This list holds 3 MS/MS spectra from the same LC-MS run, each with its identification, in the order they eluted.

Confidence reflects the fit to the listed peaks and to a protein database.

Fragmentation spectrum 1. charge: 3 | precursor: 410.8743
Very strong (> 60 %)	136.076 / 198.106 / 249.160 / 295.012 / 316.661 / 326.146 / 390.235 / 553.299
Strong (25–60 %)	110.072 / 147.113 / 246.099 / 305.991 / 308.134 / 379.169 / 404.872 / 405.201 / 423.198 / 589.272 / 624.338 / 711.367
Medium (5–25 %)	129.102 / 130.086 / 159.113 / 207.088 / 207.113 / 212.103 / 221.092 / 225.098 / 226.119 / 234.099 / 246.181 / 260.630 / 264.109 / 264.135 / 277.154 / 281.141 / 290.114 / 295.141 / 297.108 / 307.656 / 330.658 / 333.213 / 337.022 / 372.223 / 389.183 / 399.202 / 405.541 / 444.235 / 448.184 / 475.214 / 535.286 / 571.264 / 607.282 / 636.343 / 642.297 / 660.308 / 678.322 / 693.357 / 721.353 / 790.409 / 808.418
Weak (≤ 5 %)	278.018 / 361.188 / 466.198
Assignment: HSTPPSAYGSVK, firm, 99%
Monoisotopic mass: 1229.6041 Da; Share of listed intensity explained: 63%; Bond coverage: 10 of 11; Observed mass: 1229.601 Da
Identified fragments: 110.072 imm. H; 129.102 y1-18; 130.086 y1-17; 136.076 imm. Y; 147.113 y1; 207.088 b2-18; 212.103 b4^2+; 221.092 internal YG; 225.098 b2; 246.181 y2; 260.630 b5^2+; 277.154 y5^2+; 295.141 b6-18^2+; 308.134 b3-18; 326.146 b3; 330.658 b7-18^2+; 333.213 y3; 372.223 y4-18; 390.235 y4; 404.872 precursor-18^3+; 405.201 precursor-17^3+; 423.198 b4; 444.235 y9-18^2+; 535.286 y5-18; 553.299 y5; 589.272 b6-18; 607.282 b6; 624.338 y6; 660.308 b7-18; 678.322 b7; 693.357 y7-18; 711.367 y7; 790.409 y8-18; 808.418 y8

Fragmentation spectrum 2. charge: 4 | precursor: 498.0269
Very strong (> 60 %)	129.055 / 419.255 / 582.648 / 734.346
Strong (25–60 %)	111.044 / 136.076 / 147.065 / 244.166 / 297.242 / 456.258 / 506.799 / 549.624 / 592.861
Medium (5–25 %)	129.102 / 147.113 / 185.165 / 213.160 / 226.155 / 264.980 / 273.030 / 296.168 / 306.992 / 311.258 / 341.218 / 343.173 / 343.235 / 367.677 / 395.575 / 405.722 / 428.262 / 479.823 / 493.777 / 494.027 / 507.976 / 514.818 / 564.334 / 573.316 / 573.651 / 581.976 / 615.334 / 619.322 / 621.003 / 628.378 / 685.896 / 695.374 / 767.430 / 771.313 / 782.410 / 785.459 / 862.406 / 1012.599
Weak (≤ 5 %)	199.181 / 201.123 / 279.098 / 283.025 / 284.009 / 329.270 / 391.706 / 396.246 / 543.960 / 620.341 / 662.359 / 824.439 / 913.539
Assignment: ARDLYDAGVKRKGTDVPK, firm, 99%
Monoisotopic mass: 1988.0803 Da; Share of listed intensity explained: 55%; Bond coverage: 10 of 17; Protein: Annexin A2 (ANXA2, P07355); Observed mass: 1988.078 Da
Identified fragments: 129.102 y1-18; 136.076 imm. Y; 147.113 y1; 226.155 y2-18; 244.166 y2; 279.098 internal YD; 343.173 b3; 343.235 y3; 367.677 b6^2+; 395.575 y11^3+; 419.255 y12^3+; 428.262 a4; 456.258 b4; 514.818 y9^2+; 549.624 b15^3+; 582.648 b16^3+; 592.861 y11^2+; 619.322 b5; 628.378 y12^2+; 685.896 y13^2+; 734.346 b6; 767.430 y14^2+; 862.406 b8

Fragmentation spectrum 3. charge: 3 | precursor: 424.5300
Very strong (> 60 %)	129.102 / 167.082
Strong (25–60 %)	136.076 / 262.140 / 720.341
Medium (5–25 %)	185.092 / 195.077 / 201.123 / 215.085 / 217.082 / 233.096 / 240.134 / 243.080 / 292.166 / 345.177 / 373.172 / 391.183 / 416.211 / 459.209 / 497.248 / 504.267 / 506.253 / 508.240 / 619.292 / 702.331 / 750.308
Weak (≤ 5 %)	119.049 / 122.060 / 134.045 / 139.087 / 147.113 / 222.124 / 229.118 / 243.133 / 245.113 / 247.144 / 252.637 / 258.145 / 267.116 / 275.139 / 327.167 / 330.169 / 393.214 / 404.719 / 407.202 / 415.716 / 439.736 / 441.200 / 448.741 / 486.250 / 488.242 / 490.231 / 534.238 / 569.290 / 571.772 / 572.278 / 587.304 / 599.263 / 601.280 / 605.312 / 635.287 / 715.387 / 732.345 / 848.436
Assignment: EMYKTDLEKD, good, 90%
Monoisotopic mass: 1270.5751 Da; Share of listed intensity explained: 58%; Bond coverage: 9 of 9; Observed mass: 1270.568 Da
Identified fragments: 134.045 y1; 136.076 imm. Y; 201.123 internal DL-28; 217.082 internal TD; 229.118 internal DL; 233.096 a2; 240.134 internal EK-18; 243.080 b2-18; 243.133 internal LE; 245.113 y2-17; 252.637 y4^2+; 258.145 internal EK; 262.140 y2; 292.166 internal YK; 327.167 internal KTD-18; 345.177 internal KTD; 373.172 y3-18; 391.183 y3; 393.214 internal YKT; 415.716 y7-18^2+; 416.211 y7-17^2+; 459.209 internal TDLE; 497.248 y8-18^2+; 504.267 y4; 506.253 y8^2+; 508.240 internal YKTD; 534.238 b4-18; 571.772 y9^2+; 572.278 y9^2+ isotope; 601.280 y5-18; 619.292 y5; 635.287 b5-18; 702.331 y6-18; 720.341 y6; 750.308 b6-18; 848.436 y7

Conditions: Source species: Homo sapiens. Frag. method: HCD.